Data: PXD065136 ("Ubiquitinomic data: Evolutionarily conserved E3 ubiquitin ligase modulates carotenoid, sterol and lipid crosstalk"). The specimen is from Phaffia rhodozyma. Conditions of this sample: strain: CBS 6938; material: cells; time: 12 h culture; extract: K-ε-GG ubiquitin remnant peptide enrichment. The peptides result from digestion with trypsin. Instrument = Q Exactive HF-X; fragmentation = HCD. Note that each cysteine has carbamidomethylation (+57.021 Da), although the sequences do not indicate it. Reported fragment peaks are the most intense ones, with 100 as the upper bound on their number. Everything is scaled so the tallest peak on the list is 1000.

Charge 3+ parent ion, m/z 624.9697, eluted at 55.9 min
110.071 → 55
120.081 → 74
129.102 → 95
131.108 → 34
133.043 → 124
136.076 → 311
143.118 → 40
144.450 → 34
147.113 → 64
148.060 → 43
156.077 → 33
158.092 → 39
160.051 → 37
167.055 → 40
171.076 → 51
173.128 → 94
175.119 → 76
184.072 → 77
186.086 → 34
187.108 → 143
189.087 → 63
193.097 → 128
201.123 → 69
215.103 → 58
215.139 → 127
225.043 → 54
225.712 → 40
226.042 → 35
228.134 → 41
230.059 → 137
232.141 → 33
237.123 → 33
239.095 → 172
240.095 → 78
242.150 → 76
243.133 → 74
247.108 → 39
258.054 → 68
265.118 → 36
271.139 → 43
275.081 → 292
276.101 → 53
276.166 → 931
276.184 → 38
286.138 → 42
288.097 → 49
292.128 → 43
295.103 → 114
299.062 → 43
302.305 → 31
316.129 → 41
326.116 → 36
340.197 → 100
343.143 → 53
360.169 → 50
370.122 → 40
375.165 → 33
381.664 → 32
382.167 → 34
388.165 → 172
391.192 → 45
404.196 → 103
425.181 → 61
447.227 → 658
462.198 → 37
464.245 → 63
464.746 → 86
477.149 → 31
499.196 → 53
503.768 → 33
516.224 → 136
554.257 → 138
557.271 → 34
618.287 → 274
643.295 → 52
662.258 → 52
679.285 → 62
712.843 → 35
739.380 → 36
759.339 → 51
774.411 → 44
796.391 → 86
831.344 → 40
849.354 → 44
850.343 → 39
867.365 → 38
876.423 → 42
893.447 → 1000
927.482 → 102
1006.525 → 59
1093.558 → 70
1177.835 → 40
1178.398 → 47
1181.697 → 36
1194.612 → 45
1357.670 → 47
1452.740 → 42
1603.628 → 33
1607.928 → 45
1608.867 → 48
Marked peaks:
| m/z | ion |
|---|---|
| 175.119 | y1 +R |
| 276.166 | y2 +T |
| 391.192 | y3 +D |
| 554.257 | y4 +Y |
| 796.391 | y5 +K[GG] |
| 893.447 | y6 +P |
| 447.227 | y6 2+ |
| 1006.525 | y7 +L |
| 503.768 | y7 2+ |
| 1093.558 | y8 +S |
| 1194.612 | y9 +T |
| 1357.670 | y10 +Y |
| 275.081 | b2 +CN |
| 388.165 | b3 +I |
| 516.224 | b4 +Q |
| 679.285 | b5 +Y |
| 867.365 | b7 +TS |
| 158.092 | y1-NH3 |
| 876.423 | y6-NH3 |
| 258.054 | b2-NH3 |
| 499.196 | b4-NH3 |
| 662.258 | b5-NH3 |
| 849.354 | b7-H2O |
| 850.343 | b7-NH3 |
| 133.043 | a1 |
| 360.169 | a3 |
| 171.076 | int TS-H2O |
| 173.128 | int SL-CO |
| 189.087 | int TS |
| 201.123 | int SL |
| 228.134 | int NI |
| 237.123 | int YT-CO |
| 242.150 | int IQ |
| 247.108 | int YT-H2O |
| 265.118 | int YT |
| 292.128 | int QY |
| 340.197 | int PK[GG] |
| 618.287 | int PK[GG]YD |
| 136.076 | Imm-Y |
Sequences that fit:
1. CNIQYTSLPK[GG]YDTR (prob. 99%)
PTMs: a diglycine remnant of ubiquitin on K10
Molecular formula: C80H125N23O27S
Precursor error: +2.0 ppm
Matched intensity: 62%
Bond coverage: 12 of 13
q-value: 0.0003
Observed mass: 1871.887 Da